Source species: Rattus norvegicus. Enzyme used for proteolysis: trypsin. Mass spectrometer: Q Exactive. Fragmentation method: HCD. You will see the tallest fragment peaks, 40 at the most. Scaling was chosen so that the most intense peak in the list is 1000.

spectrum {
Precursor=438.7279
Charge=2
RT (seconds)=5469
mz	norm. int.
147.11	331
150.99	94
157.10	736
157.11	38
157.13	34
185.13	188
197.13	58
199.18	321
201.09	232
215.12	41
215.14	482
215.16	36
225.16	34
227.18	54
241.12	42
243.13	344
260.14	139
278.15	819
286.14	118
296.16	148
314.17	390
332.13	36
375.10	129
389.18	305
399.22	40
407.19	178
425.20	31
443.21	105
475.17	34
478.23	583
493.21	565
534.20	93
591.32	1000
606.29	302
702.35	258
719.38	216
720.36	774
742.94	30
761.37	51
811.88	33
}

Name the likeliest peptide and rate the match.
1. [Carbamyl]-LELAEMK (confidence 90%)

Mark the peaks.
y1 (147.11) | y2 (278.15) | y3 (407.19) | y4 (478.23) | y5 (591.32) | y5 2+ (296.16) | y6 (720.36) | b1 (157.10) | b2 (286.14) | b3 (399.22) | y2-H2O (260.14) | y3-H2O (389.18) | y6-H2O (702.35) | int LA-CO (157.13) | int LA (185.13) | int AE (201.09) | int EL-CO (215.14) | int EL (243.13) | int ELA (314.17) | int AEM (332.13) | int ELAE (443.21)

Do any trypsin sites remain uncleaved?
Zero.

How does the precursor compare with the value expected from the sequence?
The m/z calculates to 438.7284, so the error is -1.1 ppm.

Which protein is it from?
RCG31143 (Mycbp, A6IS38), residues 67 to 73.